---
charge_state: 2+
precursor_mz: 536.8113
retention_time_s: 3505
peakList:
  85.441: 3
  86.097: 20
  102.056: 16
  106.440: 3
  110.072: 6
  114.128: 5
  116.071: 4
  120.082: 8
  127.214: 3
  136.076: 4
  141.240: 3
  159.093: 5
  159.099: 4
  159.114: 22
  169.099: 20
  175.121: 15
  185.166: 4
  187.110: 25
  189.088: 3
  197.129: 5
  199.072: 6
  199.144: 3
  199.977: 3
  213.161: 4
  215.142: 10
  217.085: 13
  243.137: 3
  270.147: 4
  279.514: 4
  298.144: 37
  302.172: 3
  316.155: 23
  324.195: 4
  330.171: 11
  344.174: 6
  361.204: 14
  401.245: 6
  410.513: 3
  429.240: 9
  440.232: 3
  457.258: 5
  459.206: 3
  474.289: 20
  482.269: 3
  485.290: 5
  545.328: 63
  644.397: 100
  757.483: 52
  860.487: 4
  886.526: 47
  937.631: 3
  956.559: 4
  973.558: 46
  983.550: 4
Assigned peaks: 86.097 (imm(L/I)) | 102.056 (imm(E)) | 159.093 (imm(W)) | 159.114 (a2) | 169.099 (b2-H2O) | 175.121 (y1) | 185.166 (internal-IV-CO) | 187.110 (b2) | 189.088 (internal-SE-CO) | 199.072 (internal-SE-H2O) | 213.161 (internal-IV) | 215.142 (internal-EI-CO) | 217.085 (internal-SE) | 243.137 (internal-EI) | 298.144 (b3-H2O) | 316.155 (b3) | 330.171 (internal-SEI) | 344.174 (y2-NH3) | 361.204 (y2) | 401.245 (a4) | 429.240 (b4) | 457.258 (y3-NH3) | 474.289 (y3) | 545.328 (y4) | 644.397 (y5) | 757.483 (y6) | 886.526 (y7) | 973.558 (y8)
ID: VSEIVALWR
Confidence: 99%
Modified residues: none | Molecular formula: C50H81N13O13 | Monoisotopic mass: 1071.6077 Da | Precursor mass error: +0.3 ppm | Share of listed intensity explained: 86% | Bonds covered: 8 of 8 | Residues whose order the peaks leave open: none

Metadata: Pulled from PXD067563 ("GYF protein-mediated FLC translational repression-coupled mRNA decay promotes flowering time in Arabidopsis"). The analysed material came from Arabidopsis thaliana. Experimental condition: material: seedlings; time: 1 week old; genotype: wild type; treatment: GFP-Trap pull-down; extract: GFP-Trap immunoprecipitate, on-bead digest. Peptides were produced with trypsin as the protease. Peptides were fragmented with HCD and the spectra were recorded on Orbitrap Eclipse.